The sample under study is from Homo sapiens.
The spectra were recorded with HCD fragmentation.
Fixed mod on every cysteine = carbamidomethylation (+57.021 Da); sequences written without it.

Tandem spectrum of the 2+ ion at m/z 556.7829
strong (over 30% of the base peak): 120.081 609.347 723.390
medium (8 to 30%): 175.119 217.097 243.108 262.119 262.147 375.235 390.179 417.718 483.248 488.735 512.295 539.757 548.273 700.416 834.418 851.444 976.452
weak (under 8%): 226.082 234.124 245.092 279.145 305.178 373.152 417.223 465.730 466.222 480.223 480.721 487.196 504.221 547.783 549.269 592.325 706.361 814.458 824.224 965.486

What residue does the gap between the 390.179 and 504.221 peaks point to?
gap=114.042; residue=asparagine (N); residue mass=114.043

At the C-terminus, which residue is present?
Arginine, R.

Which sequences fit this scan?
FNQNPHLSR
How sure: high, 99%

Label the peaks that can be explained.
imm(F) 120.081
y1 175.119
a2 234.124
internal NQ 243.108
b2-NH3 245.092
b2 262.119
y2 262.147
y5++ 305.178
b3-NH3 373.152
y3 375.235
b3 390.179
y7-H2O++ 417.223
y7-NH3++ 417.718
y8++ 483.248
b4-NH3 487.196
b4 504.221
y4 512.295
precursor-H2O++ 547.783
precursor-NH3++ 548.273
y5-NH3 592.325
y5 609.347
y6-NH3 706.361
y6 723.390
y7-NH3 834.418
y7 851.444
y8 965.486

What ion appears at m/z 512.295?
The ion observed at m/z 512.295 is y4. It represents the last 4 residues (HLSR), charge 1+.

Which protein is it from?
Zinc finger protein 610 (ZNF610, Q8N9Z0), residues 437 to 445.